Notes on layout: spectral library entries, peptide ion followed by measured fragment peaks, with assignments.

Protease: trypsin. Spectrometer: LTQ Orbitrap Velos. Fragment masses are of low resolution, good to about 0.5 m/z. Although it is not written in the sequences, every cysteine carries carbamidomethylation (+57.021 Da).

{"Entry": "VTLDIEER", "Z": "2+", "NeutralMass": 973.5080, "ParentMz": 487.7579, "mz_array": [173.08, 183.09, 201.06, 217.07, 245.09, 296.15, 304.14, 375.25, 387.65, 388.30, 422.86, 429.28, 432.63, 433.26, 434.23, 438.34, 442.45, 443.31, 456.38, 457.36, 459.36, 460.33, 463.95, 464.88, 466.04, 468.46, 469.44, 470.38, 471.24, 474.32, 475.13, 475.92, 477.09, 477.98, 478.90, 479.90, 499.37, 500.31, 524.32, 542.14, 543.04, 546.29, 547.29, 597.64, 601.40, 606.63, 607.37, 612.38, 613.40, 614.40, 661.30, 662.46, 663.50, 664.42, 671.43, 696.36, 700.46, 731.45, 732.35, 774.38, 775.35, 845.43, 875.39, 876.49], "intensity_array": [11, 4, 22, 9, 7, 14, 7, 5, 10, 4, 7, 13, 3, 18, 3, 8, 3, 7, 9, 4, 5, 4, 4, 4, 5, 6, 13, 18, 4, 4, 5, 6, 9, 31, 59, 6, 7, 4, 5, 14, 5, 16, 3, 6, 7, 62, 27, 7, 7, 3, 46, 16, 32, 5, 5, 4, 5, 6, 3, 100, 35, 4, 12, 3], "label": ["a(2)", "b(2)-H2O", "b(2)", "", "", "b(3)-H2O", "y(2)", "", "y(6) 2+", "", "", "b(4)", "", "y(3)", "y(3) M+1", "", "", "", "", "", "", "", "", "", "", "", "", "", "", "", "", "", "", "", "parent-H2O 2+", "", "", "", "b(5)-H2O", "", "", "y(4)", "y(4) M+1", "", "", "", "", "", "", "", "y(5)", "y(5) M+1", "", "", "b(6)", "", "", "", "", "y(6)", "y(6) M+1", "", "y(7)", "y(7) M+1"]}
P(correct): 99%

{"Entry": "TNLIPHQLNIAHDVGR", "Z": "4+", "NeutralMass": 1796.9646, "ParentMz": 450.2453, "mz_array": [199.13, 216.05, 217.03, 235.05, 269.04, 292.15, 329.20, 330.16, 331.20, 365.86, 379.21, 397.22, 398.29, 402.57, 405.36, 407.22, 414.00, 415.06, 416.26, 417.30, 420.70, 421.43, 422.41, 424.15, 425.19, 426.13, 428.27, 430.63, 431.51, 432.49, 433.39, 434.41, 435.26, 436.80, 437.81, 439.11, 440.02, 441.39, 442.43, 443.34, 453.15, 490.80, 493.29, 497.88, 528.47, 529.36, 543.35, 552.65, 553.40, 554.56, 560.65, 561.88, 566.52, 572.59, 583.29, 584.28, 590.41, 628.42, 630.42, 631.35, 673.30, 679.03, 679.98, 730.46], "intensity_array": [6, 15, 3, 6, 3, 7, 10, 3, 8, 3, 3, 16, 5, 8, 3, 3, 4, 3, 3, 5, 18, 4, 3, 11, 14, 4, 5, 3, 3, 5, 3, 3, 4, 4, 9, 3, 8, 30, 7, 3, 14, 31, 3, 10, 100, 7, 3, 6, 15, 6, 8, 15, 15, 3, 10, 3, 4, 5, 6, 6, 3, 18, 5, 5], "label": ["", "b(2)", "", "", "", "", "b(3)", "", "y(3)", "", "", "", "", "", "", "", "", "", "", "", "y(11) 3+", "", "", "", "b(4)-NH3", "b(4)-NH3 M+1", "", "", "", "", "", "", "", "", "", "", "", "y(8) 2+", "", "", "y(12) 3+", "y(13) 3+", "", "y(9) 2+", "y(14) 3+", "", "", "", "", "", "", "y(10) 2+", "y(15) 3+", "", "y(5)", "y(5) M+1", "", "", "", "", "", "y(12) 2+", "", ""]}
P(correct): 99%

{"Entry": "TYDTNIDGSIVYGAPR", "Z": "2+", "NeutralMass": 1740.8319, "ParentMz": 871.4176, "mz_array": [272.19, 343.29, 345.22, 380.13, 400.25, 563.32, 564.31, 577.30, 578.32, 662.43, 663.36, 673.38, 690.35, 691.31, 692.29, 708.35, 709.43, 775.50, 776.49, 806.49, 817.63, 818.73, 823.43, 824.57, 826.59, 839.51, 840.57, 845.36, 847.35, 852.56, 853.61, 854.54, 855.56, 861.62, 862.56, 919.51, 920.48, 967.48, 996.59, 1034.54, 1035.54, 1036.52, 1062.43, 1063.44, 1080.54, 1081.52, 1144.60, 1147.62, 1148.71, 1161.51, 1162.56, 1179.53, 1180.56, 1261.65, 1324.52, 1325.67, 1342.60, 1343.62, 1363.72, 1452.65, 1453.74, 1470.67, 1471.64, 1477.71], "intensity_array": [13, 7, 8, 6, 36, 84, 23, 8, 8, 46, 18, 10, 20, 17, 8, 35, 9, 19, 8, 7, 6, 7, 21, 8, 6, 8, 7, 6, 6, 23, 31, 26, 6, 11, 14, 36, 21, 6, 7, 100, 54, 9, 14, 7, 9, 6, 6, 18, 12, 20, 14, 21, 13, 11, 10, 7, 12, 7, 6, 10, 8, 16, 13, 6], "label": ["y(2)", "y(3)", "", "b(3)", "y(4)", "y(5)", "y(5) M+1", "b(5)-H2O", "b(5)-NH3", "y(6)", "y(6) M+1", "", "b(6)-H2O", "", "", "b(6)", "b(6) M+1", "y(7)", "y(7) M+1", "b(7)-NH3", "", "", "b(7)", "b(7) M+1", "", "", "", "", "", "", "", "", "", "", "", "y(9)", "y(9) M+1", "b(9)", "", "y(10)", "y(10) M+1", "", "b(10)-H2O", "", "b(10)", "b(10) M+1", "", "y(11)", "y(11) M+1", "b(11)-H2O", "", "b(11)", "b(11) M+1", "y(12)", "", "", "b(12)", "b(12) M+1", "", "b(14)-H2O", "b(14)-H2O M+1", "b(14)", "b(14) M+1", "y(14)"]}
P(correct): 99%

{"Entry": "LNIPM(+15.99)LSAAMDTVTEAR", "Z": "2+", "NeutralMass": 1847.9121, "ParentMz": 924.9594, "mz_array": [476.30, 676.42, 698.45, 723.02, 724.00, 745.71, 754.02, 755.05, 756.10, 785.51, 791.44, 811.57, 830.75, 839.49, 856.54, 860.50, 878.59, 879.58, 880.54, 881.54, 882.65, 883.69, 884.72, 887.64, 888.69, 889.57, 890.34, 891.31, 892.34, 893.24, 894.24, 895.30, 896.29, 897.66, 898.47, 900.35, 901.25, 902.36, 903.48, 904.49, 905.56, 906.64, 907.57, 908.65, 909.52, 910.41, 911.45, 912.48, 914.63, 931.51, 993.46, 994.54, 1058.54, 1064.55, 1065.47, 1151.60, 1152.55, 1173.50, 1264.55, 1269.55, 1328.75, 1373.65, 1508.64, 1509.68], "intensity_array": [4, 9, 5, 7, 8, 5, 3, 100, 4, 4, 6, 18, 4, 3, 6, 4, 3, 4, 8, 3, 3, 3, 3, 3, 4, 5, 3, 3, 4, 8, 5, 3, 3, 13, 18, 4, 4, 6, 6, 3, 10, 14, 10, 5, 3, 4, 4, 4, 5, 3, 15, 4, 3, 10, 4, 11, 5, 3, 6, 5, 7, 3, 12, 6], "label": ["y(4)", "y(6)", "b(6)", "", "", "", "", "y(14) 2+", "", "b(7)", "y(7)", "y(15) 2+", "", "b(8)-NH3", "b(8)", "", "", "", "", "", "", "", "", "", "", "", "", "", "", "", "", "", "", "", "", "", "", "", "", "", "", "", "", "", "", "", "", "", "", "", "y(9)", "y(9) M+1", "b(10)", "y(10)", "y(10) M+1", "y(11)", "y(11) M+1", "b(11)", "", "", "", "b(13)", "y(14)", "y(14) M+1"]}
P(correct): 99%

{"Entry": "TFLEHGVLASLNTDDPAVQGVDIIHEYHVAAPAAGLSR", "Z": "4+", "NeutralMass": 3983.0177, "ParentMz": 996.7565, "mz_array": [627.18, 671.37, 740.43, 742.40, 784.40, 785.42, 791.31, 796.45, 813.43, 814.42, 830.07, 880.60, 882.04, 883.12, 897.47, 910.63, 911.55, 912.49, 913.49, 927.17, 932.18, 933.28, 939.69, 952.53, 960.16, 961.11, 966.40, 967.52, 968.42, 969.41, 970.37, 974.74, 977.63, 978.57, 979.42, 980.07, 981.53, 1043.82, 1044.66, 1049.41, 1052.73, 1053.68, 1055.56, 1057.78, 1058.57, 1101.83, 1102.76, 1103.55, 1105.58, 1112.73, 1137.70, 1150.54, 1165.83, 1185.92, 1186.67, 1187.65, 1212.33, 1243.80, 1244.71, 1282.60, 1301.38, 1302.24, 1613.72, 1614.69], "intensity_array": [23, 63, 21, 27, 26, 22, 94, 27, 71, 27, 21, 27, 17, 21, 35, 48, 21, 28, 20, 21, 25, 40, 28, 17, 35, 23, 26, 19, 54, 37, 17, 21, 21, 57, 24, 23, 19, 65, 78, 21, 57, 21, 22, 17, 19, 35, 42, 18, 33, 17, 18, 32, 20, 37, 100, 23, 19, 25, 21, 18, 30, 23, 32, 26], "label": ["", "y(7)", "", "y(8)", "b(7)", "", "y(23) 3+", "y(9)-NH3 or y(15) 2+", "y(9)", "y(9) M+1", "", "", "b(25) 3+", "", "b(8)", "y(17) 2+", "", "y(10)", "y(10) M+1", "", "", "", "y(27) 3+", "", "y(18) 2+", "", "", "", "b(9)", "b(9) M+1", "", "", "", "", "", "", "", "", "", "", "y(20) 2+", "", "b(10)", "", "", "y(21) 2+", "", "", "b(31) 3+", "", "y(22) 2+", "", "", "y(23) 2+", "", "", "", "y(24) 2+", "", "b(12)", "y(25) 2+", "", "b(15)", "b(15) M+1"]}
P(correct): 99%